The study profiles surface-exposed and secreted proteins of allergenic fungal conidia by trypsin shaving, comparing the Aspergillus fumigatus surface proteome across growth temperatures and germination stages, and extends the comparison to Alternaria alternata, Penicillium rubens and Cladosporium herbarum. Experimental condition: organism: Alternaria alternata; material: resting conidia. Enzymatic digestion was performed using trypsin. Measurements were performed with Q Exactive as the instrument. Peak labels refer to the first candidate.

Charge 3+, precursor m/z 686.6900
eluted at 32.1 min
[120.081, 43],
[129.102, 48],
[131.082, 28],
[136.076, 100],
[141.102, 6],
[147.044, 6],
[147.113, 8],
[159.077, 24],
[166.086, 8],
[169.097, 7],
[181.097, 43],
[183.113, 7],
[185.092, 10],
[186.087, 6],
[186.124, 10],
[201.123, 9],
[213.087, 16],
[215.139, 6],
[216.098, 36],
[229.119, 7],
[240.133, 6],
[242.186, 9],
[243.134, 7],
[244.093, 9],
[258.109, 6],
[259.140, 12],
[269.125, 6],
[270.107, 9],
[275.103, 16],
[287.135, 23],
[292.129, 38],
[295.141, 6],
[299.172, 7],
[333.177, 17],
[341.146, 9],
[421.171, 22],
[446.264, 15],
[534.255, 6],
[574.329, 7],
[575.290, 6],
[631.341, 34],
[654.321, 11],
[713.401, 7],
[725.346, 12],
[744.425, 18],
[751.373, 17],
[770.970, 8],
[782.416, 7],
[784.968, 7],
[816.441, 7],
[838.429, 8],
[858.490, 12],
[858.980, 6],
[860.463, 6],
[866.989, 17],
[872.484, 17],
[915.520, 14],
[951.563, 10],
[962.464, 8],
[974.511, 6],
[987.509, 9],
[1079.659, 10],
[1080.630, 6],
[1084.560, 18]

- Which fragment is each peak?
  129.102: y1-H2O, 120.081: imm. F, 216.098: b3, 631.341: y6, 131.082: a2, 159.077: b2, 287.135: b4, 1084.560: y11, 744.425: y7, 333.177: y3, 872.484: y9, 446.264: y4, 259.140: a4, 270.107: internal-PDG, 987.509: y10, 341.146: internal-PDGA, 244.093: internal-DGA, 147.113: y1, 299.172: internal-IGQ, 713.401: b8, 269.125: b4-H2O, 974.511: b10, 860.463: b9

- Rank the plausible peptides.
    SAGAIGKQFNPDGAIGQIGEK | 0.99

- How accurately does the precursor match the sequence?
  Taking 686.6920 as the calculated m/z, the error equals -2.9 ppm.

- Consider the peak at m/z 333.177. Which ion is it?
  The peak at m/z 333.177 comes from y3, that is, the last 3 residues (GEK), charge 1+.

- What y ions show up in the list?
  y1, y3, y4, y6, y7, y9, y10 and y11.

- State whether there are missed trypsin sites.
  The enzyme failed to cut after K7, giving a count of 1.